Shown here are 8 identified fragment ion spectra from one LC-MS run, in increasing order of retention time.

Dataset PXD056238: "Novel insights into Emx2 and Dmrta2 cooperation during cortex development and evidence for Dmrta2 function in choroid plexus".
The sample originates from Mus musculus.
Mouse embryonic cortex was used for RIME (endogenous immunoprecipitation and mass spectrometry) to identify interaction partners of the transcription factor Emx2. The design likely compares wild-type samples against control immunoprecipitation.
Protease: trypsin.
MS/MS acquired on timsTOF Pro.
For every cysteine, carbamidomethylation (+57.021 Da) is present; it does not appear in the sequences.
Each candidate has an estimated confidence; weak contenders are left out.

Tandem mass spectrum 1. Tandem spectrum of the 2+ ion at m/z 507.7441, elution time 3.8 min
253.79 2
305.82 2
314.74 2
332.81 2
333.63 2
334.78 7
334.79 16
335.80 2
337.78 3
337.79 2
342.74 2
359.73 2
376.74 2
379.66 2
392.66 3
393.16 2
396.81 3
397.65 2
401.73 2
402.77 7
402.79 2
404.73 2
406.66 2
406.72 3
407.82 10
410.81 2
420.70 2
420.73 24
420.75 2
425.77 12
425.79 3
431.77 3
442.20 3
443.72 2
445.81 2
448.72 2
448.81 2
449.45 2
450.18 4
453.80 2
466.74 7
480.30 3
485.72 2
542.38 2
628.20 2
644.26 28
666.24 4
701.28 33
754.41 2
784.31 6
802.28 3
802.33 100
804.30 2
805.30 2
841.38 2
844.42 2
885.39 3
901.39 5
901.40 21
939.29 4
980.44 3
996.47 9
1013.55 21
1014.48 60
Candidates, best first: {"LVTGHGCDR": "99%"}
Matched intensity: 55%
Source protein: Laminin subunit beta-2 (Lamb2, Q61292)
Identified fragments: y7-H2O(2+) (392.66) | y7-NH3(2+) (393.16) | y8-H2O(2+) (442.20) | y3 (450.18) | y5 (644.26) | y6 (701.28) | y7-H2O (784.31) | y7 (802.33) | y8 (901.40) | parent (1014.48)

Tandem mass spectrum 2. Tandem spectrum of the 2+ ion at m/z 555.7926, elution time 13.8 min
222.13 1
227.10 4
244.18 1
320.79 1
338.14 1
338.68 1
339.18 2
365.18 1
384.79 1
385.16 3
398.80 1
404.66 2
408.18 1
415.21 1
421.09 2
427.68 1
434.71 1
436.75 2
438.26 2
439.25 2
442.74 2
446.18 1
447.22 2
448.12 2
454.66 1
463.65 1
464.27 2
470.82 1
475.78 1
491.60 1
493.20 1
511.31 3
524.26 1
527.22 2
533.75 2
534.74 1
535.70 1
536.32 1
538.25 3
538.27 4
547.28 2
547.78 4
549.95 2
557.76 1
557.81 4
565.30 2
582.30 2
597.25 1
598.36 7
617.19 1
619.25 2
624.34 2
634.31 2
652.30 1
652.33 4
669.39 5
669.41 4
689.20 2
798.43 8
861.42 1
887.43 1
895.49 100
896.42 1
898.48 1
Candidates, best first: {"SQPEASPVAPK": "90%"}
Matched intensity: 54%
Source protein: Tau-tubulin kinase 1 (Ttbk1, Q6PCN3)
Identified fragments: int. PE (227.10) | parent-NH3(2+) (547.28) | y6 (598.36) | y7 (669.39) | y8 (798.43) | y9 (895.49)

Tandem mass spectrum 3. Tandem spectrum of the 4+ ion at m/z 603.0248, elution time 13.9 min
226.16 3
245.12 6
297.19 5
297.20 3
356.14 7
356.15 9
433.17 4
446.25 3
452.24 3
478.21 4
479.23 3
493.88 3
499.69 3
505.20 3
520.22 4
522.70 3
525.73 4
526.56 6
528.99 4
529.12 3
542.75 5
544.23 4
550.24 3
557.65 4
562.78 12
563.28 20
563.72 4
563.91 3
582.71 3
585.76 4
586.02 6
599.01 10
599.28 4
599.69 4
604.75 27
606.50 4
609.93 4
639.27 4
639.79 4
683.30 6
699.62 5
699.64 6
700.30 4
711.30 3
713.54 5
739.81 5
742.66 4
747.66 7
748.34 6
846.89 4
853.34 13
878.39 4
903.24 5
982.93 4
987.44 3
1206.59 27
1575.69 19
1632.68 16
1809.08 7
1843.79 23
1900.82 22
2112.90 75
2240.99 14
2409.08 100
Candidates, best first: {"APKPDGPGGGPGGSHMGGNYGDDRR": "90%"}
Matched intensity: 50%
Identified fragments: b3 (297.19) | y3 (446.25) | y17(3+) (563.91) | y11(2+) (639.27) | y13(2+) (711.30) | y14(2+) (739.81) | y23(3+) (747.66) | y7-NH3 (878.39) | y15 (1575.69) | y16 (1632.68) | y19 (1843.79) | y20 (1900.82) | y22 (2112.90) | y23 (2240.99) | parent (2409.08)

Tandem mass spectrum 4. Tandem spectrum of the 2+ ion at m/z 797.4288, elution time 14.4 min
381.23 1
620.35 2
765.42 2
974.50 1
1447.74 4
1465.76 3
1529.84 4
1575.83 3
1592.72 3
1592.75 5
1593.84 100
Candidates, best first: {"KPM[+15.9949]SLASGSVPAAPHK": "90%"}
Matched intensity: 9%
Source protein: Microtubule-associated protein 4 (Map4, P27546)
Identified fragments: y3 (381.23) | y6 (620.35) | b10 (974.50) | b15 (1447.74) | y15 (1465.76)

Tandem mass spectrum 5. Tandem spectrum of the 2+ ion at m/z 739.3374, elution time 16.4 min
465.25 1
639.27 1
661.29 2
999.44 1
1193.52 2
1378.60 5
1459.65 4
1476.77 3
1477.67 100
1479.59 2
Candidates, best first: {"VGQGHCVSGMGFNK": "90%"}
Matched intensity: 92%
Source protein: Fibrillin-2 (Fbn2, Q61555)
Identified fragments: y4 (465.25) | b6 (639.27) | y12(2+) (661.29) | y9 (999.44) | y11 (1193.52) | y13 (1378.60) | parent (1477.67)

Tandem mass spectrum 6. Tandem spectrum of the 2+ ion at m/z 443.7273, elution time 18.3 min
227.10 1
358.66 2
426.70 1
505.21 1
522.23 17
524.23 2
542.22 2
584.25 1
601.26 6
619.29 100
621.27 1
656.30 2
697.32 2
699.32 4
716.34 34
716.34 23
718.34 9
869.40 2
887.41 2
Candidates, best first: {"GLPPSMER": "90%"}
Matched intensity: 74%
Identified fragments: y4-NH3 (505.21) | y4 (522.23) | y5 (619.29) | y6-NH3 (699.32) | y6 (716.34)

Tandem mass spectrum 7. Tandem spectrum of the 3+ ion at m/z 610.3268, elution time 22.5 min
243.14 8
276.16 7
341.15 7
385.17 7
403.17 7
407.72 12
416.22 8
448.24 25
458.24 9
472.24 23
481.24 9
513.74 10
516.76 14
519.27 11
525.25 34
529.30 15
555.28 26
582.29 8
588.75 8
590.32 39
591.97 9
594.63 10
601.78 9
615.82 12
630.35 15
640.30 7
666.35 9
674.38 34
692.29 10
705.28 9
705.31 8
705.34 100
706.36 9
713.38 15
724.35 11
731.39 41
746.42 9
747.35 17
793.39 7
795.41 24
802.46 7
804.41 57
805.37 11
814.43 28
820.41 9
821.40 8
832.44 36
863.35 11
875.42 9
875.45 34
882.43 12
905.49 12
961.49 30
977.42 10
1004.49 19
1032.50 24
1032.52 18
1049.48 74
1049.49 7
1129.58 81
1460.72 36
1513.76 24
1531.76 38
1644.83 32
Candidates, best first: {"ALLATETPEASAPGTSGKK": "90%"}
Matched intensity: 29%
Source protein: Ribosomal L1 domain-containing protein 1 (Rsl1d1, Q8BVY0)
Identified fragments: y9-H2O(2+) (407.72) | y11(2+) (516.76) | y13(2+) (615.82) | y7 (674.38) | y9-H2O (814.43) | y9 (832.44) | y11 (1032.52) | y12 (1129.58) | y15 (1460.72) | y16-H2O (1513.76) | y16 (1531.76) | y17 (1644.83)

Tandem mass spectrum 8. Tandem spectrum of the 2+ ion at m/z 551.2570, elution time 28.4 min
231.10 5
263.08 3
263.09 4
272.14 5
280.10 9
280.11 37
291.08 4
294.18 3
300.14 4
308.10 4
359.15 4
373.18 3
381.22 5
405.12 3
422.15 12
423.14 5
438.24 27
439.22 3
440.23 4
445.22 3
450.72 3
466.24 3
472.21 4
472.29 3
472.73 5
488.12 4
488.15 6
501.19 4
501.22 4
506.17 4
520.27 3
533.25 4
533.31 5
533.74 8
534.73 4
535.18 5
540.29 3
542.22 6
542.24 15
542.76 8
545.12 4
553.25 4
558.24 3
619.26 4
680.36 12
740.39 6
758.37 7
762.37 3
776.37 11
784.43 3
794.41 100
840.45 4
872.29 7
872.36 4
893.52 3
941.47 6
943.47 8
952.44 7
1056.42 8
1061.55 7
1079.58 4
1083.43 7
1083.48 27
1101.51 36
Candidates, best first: {"CFNEIGSFK": "99%"}
Matched intensity: 50%
Source protein: Fibrillin-2 (Fbn2, Q61555)
Identified fragments: a2 (280.11) | y2 (294.18) | b2 (308.10) | y3 (381.22) | b3-NH3 (405.12) | b3 (422.15) | y4 (438.24) | y5-H2O (533.31) | parent-H2O(2+) (542.24) | y6 (680.36) | y7 (794.41) | y8 (941.47) | parent (1101.51)